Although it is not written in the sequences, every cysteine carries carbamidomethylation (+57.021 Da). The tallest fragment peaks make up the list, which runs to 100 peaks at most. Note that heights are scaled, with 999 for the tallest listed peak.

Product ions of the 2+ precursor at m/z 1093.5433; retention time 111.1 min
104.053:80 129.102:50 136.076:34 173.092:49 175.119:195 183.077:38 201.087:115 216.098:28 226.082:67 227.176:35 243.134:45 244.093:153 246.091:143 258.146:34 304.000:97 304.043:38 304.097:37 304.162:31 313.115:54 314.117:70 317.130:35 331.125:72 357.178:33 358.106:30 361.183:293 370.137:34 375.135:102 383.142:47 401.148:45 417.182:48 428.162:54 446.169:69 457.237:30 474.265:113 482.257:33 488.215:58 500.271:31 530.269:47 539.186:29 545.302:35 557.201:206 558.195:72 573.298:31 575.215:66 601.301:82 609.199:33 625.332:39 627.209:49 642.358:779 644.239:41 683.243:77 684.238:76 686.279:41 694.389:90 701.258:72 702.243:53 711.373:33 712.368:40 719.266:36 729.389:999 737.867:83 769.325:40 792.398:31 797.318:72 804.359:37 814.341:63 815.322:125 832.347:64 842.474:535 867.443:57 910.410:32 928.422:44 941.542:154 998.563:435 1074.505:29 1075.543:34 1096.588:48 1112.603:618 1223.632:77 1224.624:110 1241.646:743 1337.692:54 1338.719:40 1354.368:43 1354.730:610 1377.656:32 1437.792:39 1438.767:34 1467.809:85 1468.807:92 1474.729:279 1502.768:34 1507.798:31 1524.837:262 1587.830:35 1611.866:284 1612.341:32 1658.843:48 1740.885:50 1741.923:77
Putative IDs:
1. EAMNESGLLENGVISPALGER (confident)
Monoisotopic mass: 2185.0685 Da
Error: +1.6 ppm
Explained intensity: 78%
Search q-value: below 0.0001
Source protein: 3-oxoacyl-[acyl-carrier-protein] synthase 2 (fabF, A0AAI8MLC1)
Measured neutral mass: 2185.072 Da
Order not fixed by the main ion series: E1-A2, M3-N4
Ions assigned: 729.389 is y7, 642.358 is y6, 1241.646 is y12, 1112.603 is y11, 1354.730 is y13, 842.474 is y8, 998.563 is y10, 361.183 is y3, 1611.866 is y16, 1524.837 is y15, 557.201 is b5-H2O, 175.119 is y1, 941.542 is y9, 244.093 is int NE, 246.091 is int MN, 815.322 is b8-NH3, 201.087 is b2, 474.265 is y4, 1224.624 is y12-NH3, 375.135 is int MNE, 1468.807 is y14 isotope, 1467.809 is y14, 104.053 is M immonium, 1223.632 is y12-H2O, 331.125 is int NES, 701.258 is b7-H2O, 314.117 is b3-H2O, 446.169 is b4, 226.082 is int NE-H2O, 575.215 is b5, 832.347 is b8, 814.341 is b8-H2O, 1337.692 is y13-NH3, 313.115 is int NES-H2O, 428.162 is b4-H2O, 702.243 is b7-NH3, 173.092 is a2, 243.134 is int LE, 644.239 is b6-H2O, 712.368 is y7-NH3, 625.332 is y6-NH3, 183.077 is b2-H2O, 804.359 is a8, 719.266 is b7, 227.176 is int LL, 545.302 is y5, 317.130 is int AMN, 258.146 is int SGL, 357.178 is int LEN, 711.373 is y7-H2O, 1507.798 is y15-NH3, 304.162 is y2, 457.237 is y4-NH3, 216.098 is int NE-CO

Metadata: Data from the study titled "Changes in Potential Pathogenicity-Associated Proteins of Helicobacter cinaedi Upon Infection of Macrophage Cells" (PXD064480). Species of origin: Helicobacter cinaedi CCUG 18818 = ATCC BAA-847. Sample details: strain: ATCC BAA-847. The digesting enzyme was trypsin. The measurements were made on Q Exactive HF.